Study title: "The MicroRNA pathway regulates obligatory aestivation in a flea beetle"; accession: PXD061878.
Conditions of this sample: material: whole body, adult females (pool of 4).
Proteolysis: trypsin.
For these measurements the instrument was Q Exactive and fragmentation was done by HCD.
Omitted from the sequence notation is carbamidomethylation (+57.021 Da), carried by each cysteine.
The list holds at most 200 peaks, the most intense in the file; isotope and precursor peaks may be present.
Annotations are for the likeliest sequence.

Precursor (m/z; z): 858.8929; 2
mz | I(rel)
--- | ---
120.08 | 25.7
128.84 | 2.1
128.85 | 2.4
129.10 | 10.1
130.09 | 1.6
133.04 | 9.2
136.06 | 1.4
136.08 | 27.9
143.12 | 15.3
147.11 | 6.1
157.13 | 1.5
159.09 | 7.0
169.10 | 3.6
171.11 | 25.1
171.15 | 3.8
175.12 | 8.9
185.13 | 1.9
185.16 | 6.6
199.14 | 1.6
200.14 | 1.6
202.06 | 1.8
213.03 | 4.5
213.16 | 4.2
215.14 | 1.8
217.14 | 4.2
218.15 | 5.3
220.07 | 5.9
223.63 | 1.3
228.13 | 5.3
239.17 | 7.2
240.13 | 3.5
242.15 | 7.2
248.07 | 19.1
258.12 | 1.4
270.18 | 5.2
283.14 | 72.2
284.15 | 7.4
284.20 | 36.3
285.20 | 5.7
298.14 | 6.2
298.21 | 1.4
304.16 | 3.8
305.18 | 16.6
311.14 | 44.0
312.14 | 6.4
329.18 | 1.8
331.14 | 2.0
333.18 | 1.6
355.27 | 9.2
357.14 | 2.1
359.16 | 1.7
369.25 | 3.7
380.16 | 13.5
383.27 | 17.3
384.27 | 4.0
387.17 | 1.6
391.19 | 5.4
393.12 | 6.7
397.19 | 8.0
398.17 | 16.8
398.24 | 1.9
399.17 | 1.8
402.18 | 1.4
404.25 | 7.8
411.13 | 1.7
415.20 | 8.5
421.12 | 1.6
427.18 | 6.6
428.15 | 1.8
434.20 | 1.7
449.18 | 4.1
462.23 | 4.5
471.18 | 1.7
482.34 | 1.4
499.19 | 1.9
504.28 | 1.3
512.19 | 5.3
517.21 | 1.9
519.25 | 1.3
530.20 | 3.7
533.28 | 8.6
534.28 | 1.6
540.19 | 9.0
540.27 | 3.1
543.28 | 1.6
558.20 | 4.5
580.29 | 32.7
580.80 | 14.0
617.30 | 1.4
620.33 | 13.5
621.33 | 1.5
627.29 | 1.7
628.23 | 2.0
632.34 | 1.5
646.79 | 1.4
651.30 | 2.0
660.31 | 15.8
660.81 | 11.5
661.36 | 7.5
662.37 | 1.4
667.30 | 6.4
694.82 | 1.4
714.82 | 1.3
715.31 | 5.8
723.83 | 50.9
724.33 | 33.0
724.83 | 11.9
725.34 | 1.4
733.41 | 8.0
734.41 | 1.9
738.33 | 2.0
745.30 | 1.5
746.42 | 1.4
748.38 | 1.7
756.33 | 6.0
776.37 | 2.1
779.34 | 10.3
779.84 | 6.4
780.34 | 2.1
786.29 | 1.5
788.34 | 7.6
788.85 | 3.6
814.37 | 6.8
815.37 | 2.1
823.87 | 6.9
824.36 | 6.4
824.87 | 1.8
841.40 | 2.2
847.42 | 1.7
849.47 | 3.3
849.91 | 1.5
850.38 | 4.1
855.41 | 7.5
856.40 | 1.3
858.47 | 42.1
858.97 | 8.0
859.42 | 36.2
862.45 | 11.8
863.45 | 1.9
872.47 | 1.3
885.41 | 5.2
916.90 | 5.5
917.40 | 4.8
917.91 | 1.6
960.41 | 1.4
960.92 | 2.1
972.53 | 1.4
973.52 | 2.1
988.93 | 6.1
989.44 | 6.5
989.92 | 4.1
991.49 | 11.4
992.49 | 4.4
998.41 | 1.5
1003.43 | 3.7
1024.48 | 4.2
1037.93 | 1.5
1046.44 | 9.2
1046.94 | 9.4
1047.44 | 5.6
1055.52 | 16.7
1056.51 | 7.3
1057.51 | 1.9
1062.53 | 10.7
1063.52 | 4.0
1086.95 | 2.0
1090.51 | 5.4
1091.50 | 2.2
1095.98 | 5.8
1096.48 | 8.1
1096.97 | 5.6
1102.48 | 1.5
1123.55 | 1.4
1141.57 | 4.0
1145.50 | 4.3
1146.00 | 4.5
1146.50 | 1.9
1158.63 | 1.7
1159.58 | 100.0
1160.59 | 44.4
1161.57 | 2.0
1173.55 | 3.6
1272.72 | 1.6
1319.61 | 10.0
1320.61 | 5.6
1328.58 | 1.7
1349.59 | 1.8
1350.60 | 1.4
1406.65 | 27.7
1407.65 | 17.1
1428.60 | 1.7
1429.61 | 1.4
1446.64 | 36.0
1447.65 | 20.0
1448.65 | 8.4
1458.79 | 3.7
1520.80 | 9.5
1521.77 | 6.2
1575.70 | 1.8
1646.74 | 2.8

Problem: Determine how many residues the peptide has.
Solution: Number of residues: 15.

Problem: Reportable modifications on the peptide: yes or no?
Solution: No, none to report.

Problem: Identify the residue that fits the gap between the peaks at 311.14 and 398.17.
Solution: The difference is 87.03, which corresponds to serine (S), residue mass 87.03.

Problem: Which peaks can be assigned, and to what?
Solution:
* 120.08 = imm(F)
* 129.10 = y1-H2O
* 130.09 = y1-NH3
* 133.04 = imm(C(cam))
* 136.08 = imm(Y)
* 147.11 = y1
* 169.10 = internal PA
* 200.14 = y2-H2O
* 218.15 = y2
* 220.07 = internal SC-CO
* 248.07 = internal SC
* 283.14 = a2
* 284.15 = a2 M+1
* 305.18 = y3
* 311.14 = b2
* 312.14 = b2 M+1
* 380.16 = b3-H2O
* 393.12 = internal YSC-H2O
* 398.17 = b3
* 399.17 = b3 M+1
* 404.25 = y4
* 411.13 = internal YSC
* 427.18 = internal PAEE
* 530.20 = a4
* 540.19 = b4-H2O
* 540.27 = internal PAEEL
* 558.20 = b4
* 580.29 = y11^2+
* 580.80 = y11^2+ M+1
* 620.33 = y6
* 621.33 = y6 M+1
* 627.29 = internal PAEELS
* 651.30 = y12-H2O^2+
* 660.31 = y12^2+
* 660.81 = y12^2+ M+1
* 694.82 = y13-H2O^2+
* 733.41 = y7
* 734.41 = y7 M+1
* 850.38 = precursor-NH3^2+
* 862.45 = y8
* 863.45 = y8 M+1
* 991.49 = y9
* 992.49 = y9 M+1
* 1062.53 = y10
* 1141.57 = y11-H2O
* 1159.58 = y11
* 1160.59 = y11 M+1
* 1319.61 = y12
* 1320.61 = y12 M+1
* 1406.65 = y13
* 1407.65 = y13 M+1

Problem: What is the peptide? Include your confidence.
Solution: FYSCPAEELSEVSAK - firm

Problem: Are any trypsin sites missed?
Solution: No site was missed.

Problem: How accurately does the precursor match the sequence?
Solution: The calculated m/z is 858.8929, so the error is 0.0 ppm.

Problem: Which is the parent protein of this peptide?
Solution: Glutaredoxin 3 (PSYICH_LOCUS1721, A0A9P0CLJ3), residues 54 to 68.

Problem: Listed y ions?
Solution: y1, y2, y3, y4, y6, y7, y8, y9, y10, y11, y12 and y13.